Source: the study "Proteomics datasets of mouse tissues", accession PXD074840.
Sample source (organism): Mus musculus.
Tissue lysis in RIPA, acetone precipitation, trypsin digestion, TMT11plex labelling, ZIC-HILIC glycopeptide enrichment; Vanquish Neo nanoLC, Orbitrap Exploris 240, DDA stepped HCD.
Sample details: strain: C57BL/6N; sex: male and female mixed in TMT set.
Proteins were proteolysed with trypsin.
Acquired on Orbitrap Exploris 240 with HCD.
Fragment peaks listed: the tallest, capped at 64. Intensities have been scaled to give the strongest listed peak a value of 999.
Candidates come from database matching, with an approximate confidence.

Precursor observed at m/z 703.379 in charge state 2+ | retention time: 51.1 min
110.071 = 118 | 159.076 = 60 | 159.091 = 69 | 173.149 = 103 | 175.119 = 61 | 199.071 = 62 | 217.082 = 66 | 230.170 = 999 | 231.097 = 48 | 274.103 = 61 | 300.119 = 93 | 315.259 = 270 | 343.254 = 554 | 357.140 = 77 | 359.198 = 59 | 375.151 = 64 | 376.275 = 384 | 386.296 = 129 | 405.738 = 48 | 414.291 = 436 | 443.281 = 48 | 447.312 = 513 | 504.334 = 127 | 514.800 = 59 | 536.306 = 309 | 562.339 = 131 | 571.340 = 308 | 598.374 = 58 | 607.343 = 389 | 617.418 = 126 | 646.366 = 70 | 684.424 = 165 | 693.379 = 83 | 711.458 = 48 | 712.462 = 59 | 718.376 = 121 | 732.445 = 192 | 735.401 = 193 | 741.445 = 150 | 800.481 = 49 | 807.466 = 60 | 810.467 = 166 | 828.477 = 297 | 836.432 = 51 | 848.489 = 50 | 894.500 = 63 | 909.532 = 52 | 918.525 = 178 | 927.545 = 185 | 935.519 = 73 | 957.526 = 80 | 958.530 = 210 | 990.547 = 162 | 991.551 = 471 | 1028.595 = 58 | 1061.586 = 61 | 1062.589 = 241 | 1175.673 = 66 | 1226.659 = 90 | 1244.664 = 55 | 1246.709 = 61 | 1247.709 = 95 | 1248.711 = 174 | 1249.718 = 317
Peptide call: SADTLWDIQK(tmt)
Certainty: 90%
Molecular formula: C60[13C]4H101N14[15N]O20
Calculated monoisotopic mass: 1404.7452 Da
Bond coverage: 8 of 9
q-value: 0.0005
Source protein: L-lactate dehydrogenase B chain (Ldhb, P16125)
Organism: Mus musculus
Observed mass: 1404.743 Da
Residues the ladder does not order: S1-A2
Assigned peaks: 159.08 (b2), 159.09 (W immonium), 230.17 (cleaved tag), 274.10 (b3), 357.14 (b4-H2O), 375.15 (b4), 376.28 (y1), 504.33 (y2), 617.42 (y3), 732.45 (y4), 918.53 (y5)